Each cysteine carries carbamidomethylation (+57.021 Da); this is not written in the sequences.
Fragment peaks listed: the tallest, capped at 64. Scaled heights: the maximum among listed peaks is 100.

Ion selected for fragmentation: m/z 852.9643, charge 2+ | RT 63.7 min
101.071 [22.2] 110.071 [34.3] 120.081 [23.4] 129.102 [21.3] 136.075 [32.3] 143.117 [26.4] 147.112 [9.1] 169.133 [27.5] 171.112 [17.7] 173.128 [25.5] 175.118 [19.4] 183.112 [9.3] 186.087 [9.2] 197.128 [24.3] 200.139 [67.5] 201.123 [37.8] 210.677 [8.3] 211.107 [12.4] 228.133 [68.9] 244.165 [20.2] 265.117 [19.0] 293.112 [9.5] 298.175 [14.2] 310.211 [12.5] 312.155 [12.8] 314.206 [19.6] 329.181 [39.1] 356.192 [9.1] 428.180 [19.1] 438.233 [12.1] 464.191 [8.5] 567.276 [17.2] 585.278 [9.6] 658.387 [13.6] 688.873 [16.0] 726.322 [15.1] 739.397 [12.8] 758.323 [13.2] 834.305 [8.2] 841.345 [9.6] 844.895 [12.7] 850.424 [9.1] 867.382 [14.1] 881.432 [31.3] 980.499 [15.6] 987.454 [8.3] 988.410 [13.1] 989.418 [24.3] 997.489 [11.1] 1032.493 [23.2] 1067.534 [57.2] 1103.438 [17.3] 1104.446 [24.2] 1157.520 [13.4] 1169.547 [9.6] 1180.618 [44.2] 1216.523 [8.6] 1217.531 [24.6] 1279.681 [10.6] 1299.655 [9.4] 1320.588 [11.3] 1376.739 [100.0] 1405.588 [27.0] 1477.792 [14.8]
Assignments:
120.08: F immonium
129.10: y(1)-H2O
147.11: y(1)
169.13: internal-PV-CO
173.13: internal-LS-CO
183.11: internal-LS-H2O
197.13: internal-PV
200.14: a(2)
201.12: internal-LS
211.11: b(2)-NH3
228.13: b(2)
298.18: internal-TPV
310.21: internal-PVL
312.16: b(3)-NH3
329.18: b(3)
438.23: y(4)
567.28: y(5)
688.87: y(13)++
739.40: y(14)++
881.43: y(8)
980.50: y(9)
1067.53: y(10)
1180.62: y(11)
1279.68: y(12)
1376.74: y(13)
1477.79: y(14)
Peptide: NITPVLSVNTVEGSFK
Confidence in the match: confident
PTMs: none
Molecular formula: C76H125N19O25
Calculated monoisotopic mass: 1703.9094 Da
Precursor error: +2.7 ppm
Backbone bonds with an ion: 10 of 15
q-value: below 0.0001
From protein: Monoglyceride lipase-like (LOC116303292, A0A6P8IQG9)
Location: 16-31
Observed mass: 1703.914 Da
Order not fixed by the main ion series: N1-I2, N9-V11, G13-F15
Probably mixed in: AVQGMLDFDYVCER (2+), giving b(2) 171.11, y(1) 175.12, b(4) 356.19, y(3) 464.19, y(5) 726.32, y(6) 841.35, y(7) 988.41, y(8) 1103.44, y(9) 1216.52

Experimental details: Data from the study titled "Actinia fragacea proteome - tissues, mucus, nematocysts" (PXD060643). Sample origin: Actinia fragacea. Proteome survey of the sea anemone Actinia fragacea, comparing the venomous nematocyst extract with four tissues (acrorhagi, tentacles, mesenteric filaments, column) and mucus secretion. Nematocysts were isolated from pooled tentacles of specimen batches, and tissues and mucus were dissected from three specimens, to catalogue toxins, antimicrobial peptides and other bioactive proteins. The peptides come from proteins digested with trypsin. Measured on Q Exactive HF.